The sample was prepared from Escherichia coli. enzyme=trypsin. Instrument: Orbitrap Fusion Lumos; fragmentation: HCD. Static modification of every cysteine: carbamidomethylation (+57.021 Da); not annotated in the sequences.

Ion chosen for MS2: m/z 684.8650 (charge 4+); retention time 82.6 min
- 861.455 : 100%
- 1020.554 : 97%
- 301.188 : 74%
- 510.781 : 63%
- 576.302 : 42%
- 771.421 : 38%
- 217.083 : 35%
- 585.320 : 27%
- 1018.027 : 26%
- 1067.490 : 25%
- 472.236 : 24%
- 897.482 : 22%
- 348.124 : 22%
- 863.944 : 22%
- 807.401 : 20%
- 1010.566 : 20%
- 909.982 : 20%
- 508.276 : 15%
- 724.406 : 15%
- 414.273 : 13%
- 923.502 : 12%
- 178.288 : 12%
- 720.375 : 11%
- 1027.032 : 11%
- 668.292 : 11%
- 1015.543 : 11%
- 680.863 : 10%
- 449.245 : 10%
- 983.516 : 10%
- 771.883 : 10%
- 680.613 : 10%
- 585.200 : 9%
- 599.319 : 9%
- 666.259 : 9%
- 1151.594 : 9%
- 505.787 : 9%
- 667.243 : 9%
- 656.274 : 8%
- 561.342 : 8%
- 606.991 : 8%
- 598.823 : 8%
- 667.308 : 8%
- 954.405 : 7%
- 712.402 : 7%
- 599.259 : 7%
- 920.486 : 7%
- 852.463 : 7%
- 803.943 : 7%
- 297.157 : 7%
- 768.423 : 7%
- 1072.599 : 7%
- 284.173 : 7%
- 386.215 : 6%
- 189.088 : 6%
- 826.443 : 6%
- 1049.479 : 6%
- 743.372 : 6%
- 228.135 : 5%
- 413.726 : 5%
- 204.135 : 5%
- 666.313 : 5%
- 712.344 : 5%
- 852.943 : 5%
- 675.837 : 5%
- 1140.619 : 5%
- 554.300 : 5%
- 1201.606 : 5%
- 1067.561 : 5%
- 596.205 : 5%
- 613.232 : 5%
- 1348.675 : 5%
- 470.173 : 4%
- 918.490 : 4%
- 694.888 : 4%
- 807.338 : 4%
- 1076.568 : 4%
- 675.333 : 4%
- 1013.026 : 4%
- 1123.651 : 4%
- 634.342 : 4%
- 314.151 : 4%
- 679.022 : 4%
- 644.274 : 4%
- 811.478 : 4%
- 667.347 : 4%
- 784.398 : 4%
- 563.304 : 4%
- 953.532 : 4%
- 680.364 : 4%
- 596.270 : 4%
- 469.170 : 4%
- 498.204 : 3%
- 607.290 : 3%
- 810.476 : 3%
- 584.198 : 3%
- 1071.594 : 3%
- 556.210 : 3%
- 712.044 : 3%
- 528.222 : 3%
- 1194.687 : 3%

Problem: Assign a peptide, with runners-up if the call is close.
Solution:
#1 IDRDVINALIAGHFADPFSVLGMHK, confident, 99%

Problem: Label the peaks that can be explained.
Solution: 228.135 (internal IN), 284.173 (y2), 386.215 (y7 2+), 413.726 (b7 2+), 449.245 (b8 2+), 472.236 (y4), 505.787 (b9 2+), 508.276 (y9 2+), 576.302 (y16 3+), 585.320 (y5), 599.319 (b5), 606.991 (b17 3+), 680.364 (precursor-H2O 4+), 680.613 (precursor-NH3 4+), 680.863 (precursor-NH3 4+ 13C), 694.888 (b13 2+), 712.402 (b6), 743.372 (y13 2+), 768.423 (b14 2+), 771.421 (y7), 771.883 (y14 2+), 803.943 (b15 2+), 807.401 (y15 2+), 826.443 (b7), 852.943 (b16-NH3 2+), 861.455 (b16 2+), 863.944 (y16 2+), 897.482 (b8), 909.982 (b17 2+), 918.490 (y8), 920.486 (y17 2+), 983.516 (b18 2+), 1010.566 (b9), 1013.026 (y19 2+), 1015.543 (y9), 1018.027 (b19-H2O 2+), 1027.032 (b19 2+), 1067.561 (b20-H2O 2+), 1076.568 (b20 2+), 1123.651 (b10), 1194.687 (b11), 1201.606 (y11), 1348.675 (y12)

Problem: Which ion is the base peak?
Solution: m/z 861.455 corresponds to b16 2+, i.e. the first 16 residues (IDRDVINALIAGHFAD), charge 2+.

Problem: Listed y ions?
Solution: y2, y4, y5, y7, y8, y9, y11, y12, y13, y14, y15, y16, y17 and y19.